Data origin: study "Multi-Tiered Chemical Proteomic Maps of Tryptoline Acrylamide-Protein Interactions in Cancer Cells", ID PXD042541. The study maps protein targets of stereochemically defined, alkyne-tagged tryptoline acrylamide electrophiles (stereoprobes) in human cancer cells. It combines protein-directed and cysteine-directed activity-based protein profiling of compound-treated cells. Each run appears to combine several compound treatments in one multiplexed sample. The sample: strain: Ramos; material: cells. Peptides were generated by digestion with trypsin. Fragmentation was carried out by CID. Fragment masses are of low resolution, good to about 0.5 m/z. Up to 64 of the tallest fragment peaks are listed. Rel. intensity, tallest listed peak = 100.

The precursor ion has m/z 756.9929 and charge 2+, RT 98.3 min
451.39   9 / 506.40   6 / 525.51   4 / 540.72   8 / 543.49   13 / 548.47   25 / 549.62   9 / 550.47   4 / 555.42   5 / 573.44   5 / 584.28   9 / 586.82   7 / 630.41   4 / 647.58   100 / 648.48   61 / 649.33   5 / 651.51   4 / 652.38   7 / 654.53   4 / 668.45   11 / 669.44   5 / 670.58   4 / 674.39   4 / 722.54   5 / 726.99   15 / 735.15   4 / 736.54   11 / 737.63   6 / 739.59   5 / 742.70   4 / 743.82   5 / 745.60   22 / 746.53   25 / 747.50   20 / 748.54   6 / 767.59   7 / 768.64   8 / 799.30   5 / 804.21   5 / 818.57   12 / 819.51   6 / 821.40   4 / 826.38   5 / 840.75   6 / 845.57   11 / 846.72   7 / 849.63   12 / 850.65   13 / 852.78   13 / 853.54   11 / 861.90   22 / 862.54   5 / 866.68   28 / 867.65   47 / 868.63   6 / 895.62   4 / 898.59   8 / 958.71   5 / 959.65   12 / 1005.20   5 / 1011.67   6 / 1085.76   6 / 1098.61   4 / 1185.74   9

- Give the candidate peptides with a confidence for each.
  IENVVLVVPVK[+304.2071] (prob. 99%)

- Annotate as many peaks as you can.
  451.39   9 y1 / 506.40   6 none / 525.51   4 none / 540.72   8 none / 543.49   13 none / 548.47   25 none / 549.62   9 none / 550.47   4 y2 / 555.42   5 b5 / 573.44   5 none / 584.28   9 none / 586.82   7 none / 630.41   4 y3-NH3 / 647.58   100 y3 / 648.48   61 none / 649.33   5 none / 651.51   4 b6-NH3 / 652.38   7 none / 654.53   4 none / 668.45   11 b6 / 669.44   5 b6 isotope / 670.58   4 none / 674.39   4 none / 722.54   5 none / 726.99   15 none / 735.15   4 none / 736.54   11 none / 737.63   6 none / 739.59   5 none / 742.70   4 none / 743.82   5 none / 745.60   22 none / 746.53   25 y4 / 747.50   20 none / 748.54   6 none / 767.59   7 b7 / 768.64   8 none / 799.30   5 none / 804.21   5 none / 818.57   12 none / 819.51   6 none / 821.40   4 none / 826.38   5 none / 840.75   6 none / 845.57   11 y5 / 846.72   7 y5 isotope / 849.63   12 b8-NH3 / 850.65   13 none / 852.78   13 none / 853.54   11 none / 861.90   22 none / 862.54   5 none / 866.68   28 b8 / 867.65   47 none / 868.63   6 none / 895.62   4 none / 898.59   8 none / 958.71   5 y6 / 959.65   12 none / 1005.20   5 none / 1011.67   6 none / 1085.76   6 none / 1098.61   4 none / 1185.74   9 none

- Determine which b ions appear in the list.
  b5, b6, b7 and b8.